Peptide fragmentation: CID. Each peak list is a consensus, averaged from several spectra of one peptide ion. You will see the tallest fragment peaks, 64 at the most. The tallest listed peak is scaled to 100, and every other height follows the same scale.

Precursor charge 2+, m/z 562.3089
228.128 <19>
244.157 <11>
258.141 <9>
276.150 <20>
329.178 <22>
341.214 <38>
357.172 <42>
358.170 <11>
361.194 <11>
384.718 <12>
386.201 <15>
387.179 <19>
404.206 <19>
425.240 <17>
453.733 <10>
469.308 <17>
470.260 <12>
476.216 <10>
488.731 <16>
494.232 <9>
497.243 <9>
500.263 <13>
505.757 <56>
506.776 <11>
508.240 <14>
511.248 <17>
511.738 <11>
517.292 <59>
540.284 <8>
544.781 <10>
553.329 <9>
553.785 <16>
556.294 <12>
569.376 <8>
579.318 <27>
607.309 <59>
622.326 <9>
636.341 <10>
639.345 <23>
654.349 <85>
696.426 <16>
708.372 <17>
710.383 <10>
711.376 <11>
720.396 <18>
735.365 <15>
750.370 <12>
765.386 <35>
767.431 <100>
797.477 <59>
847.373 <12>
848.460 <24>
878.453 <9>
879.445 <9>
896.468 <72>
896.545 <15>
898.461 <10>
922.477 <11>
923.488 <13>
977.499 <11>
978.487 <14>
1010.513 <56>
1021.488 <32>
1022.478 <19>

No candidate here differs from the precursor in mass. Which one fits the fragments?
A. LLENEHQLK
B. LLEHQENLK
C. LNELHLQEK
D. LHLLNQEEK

(C)
The number of matched b and y ions is 6 for A, 5 for B, 15 for C and 5 for D.

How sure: very strong
Assigned peaks: 228.128 (b2), 258.141 (y2-H2O), 276.150 (y2), 329.178 (a3), 357.172 (b3), 358.170 (b3 13C), 386.201 (y3-H2O), 387.179 (y3-NH3), 404.206 (y3), 470.260 (b4), 494.232 (int NELH), 497.243 (y8-NH3++), 500.263 (y4-NH3), 505.757 (y8++), 508.240 (int HLQE), 517.292 (y4), 553.785 (precursor-NH3++), 579.318 (a5), 607.309 (b5), 636.341 (y5-H2O), 654.349 (y5), 720.396 (b6), 767.431 (y6), 848.460 (b7), 878.453 (y7-H2O), 879.445 (y7-NH3), 896.468 (y7), 977.499 (b8), 1010.513 (y8)